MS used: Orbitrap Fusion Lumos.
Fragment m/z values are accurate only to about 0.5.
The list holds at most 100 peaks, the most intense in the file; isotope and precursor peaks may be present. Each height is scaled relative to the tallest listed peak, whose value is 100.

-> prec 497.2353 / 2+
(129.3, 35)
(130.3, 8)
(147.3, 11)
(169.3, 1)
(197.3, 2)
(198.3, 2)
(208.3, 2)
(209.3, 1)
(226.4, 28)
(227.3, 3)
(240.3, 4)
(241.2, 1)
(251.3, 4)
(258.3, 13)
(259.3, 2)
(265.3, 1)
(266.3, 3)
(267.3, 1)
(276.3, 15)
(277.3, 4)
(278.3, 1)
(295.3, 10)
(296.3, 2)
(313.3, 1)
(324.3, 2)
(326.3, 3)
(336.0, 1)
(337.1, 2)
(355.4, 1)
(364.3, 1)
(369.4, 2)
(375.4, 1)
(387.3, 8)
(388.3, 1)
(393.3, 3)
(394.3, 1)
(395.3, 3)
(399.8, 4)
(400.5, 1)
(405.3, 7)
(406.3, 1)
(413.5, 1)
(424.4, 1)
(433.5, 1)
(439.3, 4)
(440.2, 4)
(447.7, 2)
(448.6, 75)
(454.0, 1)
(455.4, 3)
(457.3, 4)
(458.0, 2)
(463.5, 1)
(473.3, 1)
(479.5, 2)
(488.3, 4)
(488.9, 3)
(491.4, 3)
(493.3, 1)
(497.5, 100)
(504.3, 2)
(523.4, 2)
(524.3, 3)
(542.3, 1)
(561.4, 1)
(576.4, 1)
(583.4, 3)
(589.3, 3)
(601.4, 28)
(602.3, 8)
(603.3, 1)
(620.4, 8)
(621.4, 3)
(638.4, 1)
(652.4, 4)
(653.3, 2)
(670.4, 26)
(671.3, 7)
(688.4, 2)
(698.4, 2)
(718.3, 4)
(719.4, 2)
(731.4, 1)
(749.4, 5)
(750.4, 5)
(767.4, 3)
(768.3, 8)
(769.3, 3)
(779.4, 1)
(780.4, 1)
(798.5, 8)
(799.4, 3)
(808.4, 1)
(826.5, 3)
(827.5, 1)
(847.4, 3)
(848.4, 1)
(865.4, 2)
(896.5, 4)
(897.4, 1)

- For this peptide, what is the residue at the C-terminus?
  Arginine, written R.

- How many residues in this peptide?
  Residues: 8.

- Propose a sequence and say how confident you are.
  {"S(ph)RSHGLTR": "85%"}

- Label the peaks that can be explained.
  y2-18 at 258.3, y2 at 276.3, b2 at 324.3, parent-98^2 at 448.6, y5 at 583.4, b6-98 at 620.4, b6-98 iso1 at 621.4, y6-18 at 652.4, y6 at 670.4, y6 iso1 at 671.3, b6 at 718.3, b6 iso1 at 719.4, y7 at 826.5, y7 iso1 at 827.5

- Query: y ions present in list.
  y2, y5, y6 and y7.

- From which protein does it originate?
  Regulating synaptic membrane exocytosis protein 2 (RIMS2, Q9UQ26), residues 235 to 242.

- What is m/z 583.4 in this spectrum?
  The signal at m/z 583.4 corresponds to y5, namely the last 5 residues (HGLTR), charge 1+.